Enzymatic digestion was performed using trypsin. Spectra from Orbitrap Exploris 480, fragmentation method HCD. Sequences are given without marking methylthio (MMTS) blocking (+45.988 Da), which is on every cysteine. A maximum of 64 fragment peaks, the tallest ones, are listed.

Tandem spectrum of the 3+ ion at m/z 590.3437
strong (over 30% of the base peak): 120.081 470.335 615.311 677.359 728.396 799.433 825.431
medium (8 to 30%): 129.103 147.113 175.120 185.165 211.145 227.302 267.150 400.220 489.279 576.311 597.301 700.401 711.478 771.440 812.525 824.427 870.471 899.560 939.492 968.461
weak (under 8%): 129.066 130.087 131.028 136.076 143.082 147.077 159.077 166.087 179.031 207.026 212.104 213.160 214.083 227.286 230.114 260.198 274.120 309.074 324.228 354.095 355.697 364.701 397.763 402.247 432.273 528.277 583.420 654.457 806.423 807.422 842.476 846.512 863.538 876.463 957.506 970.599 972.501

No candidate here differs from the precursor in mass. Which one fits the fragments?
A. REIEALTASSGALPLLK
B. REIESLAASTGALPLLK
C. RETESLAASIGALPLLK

Best fit: B
Matching b and y ions: 7 for A, 17 for B and 6 for C.

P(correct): 0.99
Fragment annotation:
m/z 147.113: y1
m/z 260.198: y2
m/z 470.335: y4
m/z 583.420: y5
m/z 654.457: y6
m/z 711.478: y7
m/z 812.525: y8
m/z 899.560: y9
m/z 970.599: y10
m/z 528.277: b4
m/z 615.311: b5
m/z 728.396: b6
m/z 364.701: b6++
m/z 799.433: b7
m/z 400.220: b7++
m/z 870.471: b8
m/z 957.506: b9
m/z 129.103: y1-H2O
m/z 130.087: y1-NH3
m/z 397.763: y8-H2O++
m/z 597.301: b5-H2O
m/z 355.697: b6-H2O++
m/z 939.492: b9-H2O
m/z 700.401: a6
m/z 771.440: a7
m/z 842.476: a8
m/z 129.066: internal GA
m/z 143.082: internal AA
m/z 159.077: internal AS
m/z 211.145: internal LP
m/z 212.104: internal AAS-H2O
m/z 230.114: internal AAS
m/z 324.228: internal LPL